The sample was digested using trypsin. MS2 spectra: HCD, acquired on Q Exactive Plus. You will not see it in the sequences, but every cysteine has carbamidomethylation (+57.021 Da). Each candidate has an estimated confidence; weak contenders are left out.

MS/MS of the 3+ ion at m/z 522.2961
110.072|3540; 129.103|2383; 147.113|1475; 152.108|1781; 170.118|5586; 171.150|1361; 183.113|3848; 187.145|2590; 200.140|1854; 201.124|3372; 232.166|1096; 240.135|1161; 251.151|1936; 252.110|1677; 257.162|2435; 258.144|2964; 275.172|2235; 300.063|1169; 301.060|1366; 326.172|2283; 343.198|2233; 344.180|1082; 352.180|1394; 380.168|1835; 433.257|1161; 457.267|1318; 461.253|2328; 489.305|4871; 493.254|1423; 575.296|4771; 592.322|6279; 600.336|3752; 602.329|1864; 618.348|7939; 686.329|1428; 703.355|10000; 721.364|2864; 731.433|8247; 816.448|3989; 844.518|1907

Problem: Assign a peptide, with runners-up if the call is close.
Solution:
  EVIHNQLLEK[hydroxyisobutyryl]QK (strong)

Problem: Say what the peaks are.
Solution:
| m/z | ion |
|---|---|
| 110.07 | imm H |
| 129.10 | y1-H2O |
| 147.11 | y1 |
| 201.12 | a2 |
| 240.14 | b4++ |
| 251.15 | int IH |
| 252.11 | int HN |
| 257.16 | y2-H2O |
| 258.14 | y2-NH3 |
| 275.17 | y2 |
| 326.17 | int EK[hydroxyisobutyryl]-H2O |
| 343.20 | int K[hydroxyisobutyryl]Q |
| 344.18 | int EK[hydroxyisobutyryl] |
| 352.18 | b6-H2O++ |
| 380.17 | int HNQ |
| 457.27 | int LEK[hydroxyisobutyryl] |
| 461.25 | b4-H2O |
| 489.31 | y3 |
| 493.25 | int IHNQ |
| 575.30 | b5-H2O |
| 600.34 | y4-H2O |
| 618.35 | y4 |
| 703.36 | b6-H2O |
| 721.36 | b6 |
| 731.43 | y5 |
| 844.52 | y6 |

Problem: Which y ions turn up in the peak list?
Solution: y1, y2, y3, y4, y5 and y6.

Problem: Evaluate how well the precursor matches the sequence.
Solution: Calculated m/z: 522.2946; error: +2.8 ppm.

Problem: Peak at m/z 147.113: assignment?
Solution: The peak at m/z 147.113 is y1: the last residue (K), charge 1+.